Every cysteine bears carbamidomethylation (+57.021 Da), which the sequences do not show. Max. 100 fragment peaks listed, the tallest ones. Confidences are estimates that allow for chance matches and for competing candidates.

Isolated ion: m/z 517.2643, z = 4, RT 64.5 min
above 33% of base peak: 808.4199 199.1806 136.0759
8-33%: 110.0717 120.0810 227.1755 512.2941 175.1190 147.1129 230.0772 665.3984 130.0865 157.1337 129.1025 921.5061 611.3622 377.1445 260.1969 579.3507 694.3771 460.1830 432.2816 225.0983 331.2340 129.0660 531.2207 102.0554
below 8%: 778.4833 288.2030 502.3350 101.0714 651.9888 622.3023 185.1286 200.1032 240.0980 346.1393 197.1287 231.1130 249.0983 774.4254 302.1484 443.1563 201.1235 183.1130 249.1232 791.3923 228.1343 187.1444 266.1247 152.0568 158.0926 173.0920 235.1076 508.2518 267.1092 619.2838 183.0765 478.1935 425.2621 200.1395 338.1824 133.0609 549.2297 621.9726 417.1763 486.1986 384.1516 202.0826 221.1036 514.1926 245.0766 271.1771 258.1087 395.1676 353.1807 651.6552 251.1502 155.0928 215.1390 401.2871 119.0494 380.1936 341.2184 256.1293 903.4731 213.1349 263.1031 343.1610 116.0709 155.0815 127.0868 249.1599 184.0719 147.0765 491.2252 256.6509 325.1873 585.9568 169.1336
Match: IAQIEHQVEDEYVSHLR, 0.99
Elemental formula: C90H140N26O30; Bond coverage: 9 of 16; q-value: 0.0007; Protein: BMA-DNJ-1 (Bma-dnj-1, A0A5S6PC92); Taxon: Brugia malayi; Neutral mass: 2065.028 Da; Residues whose order the peaks leave open: Q3-D10
Assignments: immonium Q (101.0714), immonium E (102.0554), immonium H (110.0717), immonium Y (136.0759), a2 (157.1337), y1-NH3 (158.0926), y1 (175.1190), b2 (185.1286), y3++ (213.1349), y4++ (256.6509), y2-NH3 (271.1771), y2 (288.2030), internal-SHL (338.1824), internal-IEH (380.1936), internal-EHQ (395.1676), y3 (425.2621), internal-QIEH (508.2518), y4 (512.2941), y5 (611.3622), y16+++ (651.6552), y6 (774.4254), y7 (903.4731)
Another precursor seems to contribute: LINDFTALK, 2+, precursor 517.80. Ions: y1 (147.1129), b2 (227.1755), y2 (260.1969), y3 (331.2340), b3 (341.2184), y4 (432.2816), y5 (579.3507), y6 (694.3771), y7 (808.4199), y8 (921.5061)

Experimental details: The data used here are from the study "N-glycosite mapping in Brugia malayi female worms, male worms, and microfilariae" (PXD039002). Origin (species): Brugia malayi. Digestion of the proteins employed trypsin. Fragment spectra were generated by HCD and measured on Q Exactive.